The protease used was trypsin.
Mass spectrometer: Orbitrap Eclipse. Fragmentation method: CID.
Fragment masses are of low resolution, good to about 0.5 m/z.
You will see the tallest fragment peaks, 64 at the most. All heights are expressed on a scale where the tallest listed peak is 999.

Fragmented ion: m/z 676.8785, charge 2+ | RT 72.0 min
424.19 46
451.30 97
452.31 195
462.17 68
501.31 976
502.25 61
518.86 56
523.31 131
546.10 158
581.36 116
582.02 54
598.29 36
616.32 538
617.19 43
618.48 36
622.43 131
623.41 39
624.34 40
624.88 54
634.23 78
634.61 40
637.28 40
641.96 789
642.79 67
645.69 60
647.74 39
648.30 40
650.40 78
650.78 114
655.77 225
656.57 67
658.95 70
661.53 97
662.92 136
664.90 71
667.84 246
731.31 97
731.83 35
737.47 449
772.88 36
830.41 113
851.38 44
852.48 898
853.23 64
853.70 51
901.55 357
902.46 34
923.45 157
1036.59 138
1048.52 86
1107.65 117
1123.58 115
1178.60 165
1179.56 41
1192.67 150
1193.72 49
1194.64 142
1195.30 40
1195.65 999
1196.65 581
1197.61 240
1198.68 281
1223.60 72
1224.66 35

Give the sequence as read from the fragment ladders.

Since the precursor at m/z 676.8785 has charge 2+, its neutral mass is 1351.742 Da.

y ions, from the C-terminus, starting at water plus a proton (19.018):
y(n) 501.31: +482.29 = an unread stretch
y(n) 616.32: +115.01 = D
y(n) 731.31: +114.99 = D
y(n) 830.41: +99.10 = V
y(n) 901.55: +71.14 = A
From the last y ion to the whole peptide (MH+): 451.20 = F with the terminal +304.21

b fragments, read from the N-terminus, starting with one proton (1.007):
b1 452.31: +451.30 = F with the terminal +304.21
b2 523.31: +71.00 = A
b3 622.43: +99.12 = V
b4 737.47: +115.04 = D
b5 852.48: +115.01 = D
b6 923.45: +70.97 = A
b7 1036.59: +113.14 = L/I
b8 1107.65: +71.06 = A
b9 1178.60: +70.95 = A
Whole peptide (MH+, less water) minus the last b ion: 156.14 = R

The match is (tmtpro)-FAVDDALAAR (calculated mass 1351.742 Da). The mass differences alone cannot distinguish L from I.

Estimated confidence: secure, 99%
Labelled peaks:
- y9^2, 451.30
- b1, 452.31
- y5, 501.31
- y5 13C, 502.25
- b2, 523.31
- y6-H2O, 598.29
- y6, 616.32
- y6 13C, 617.19
- b3, 622.43
- b3 13C, 623.41
- precursor-H2O^2, 667.84
- y7, 731.31
- b4, 737.47
- y8, 830.41
- b5, 852.48
- y9, 901.55
- y9 13C, 902.46
- b6, 923.45
- b7, 1036.59
- b8, 1107.65
- b9, 1178.60
- b9 13C, 1179.56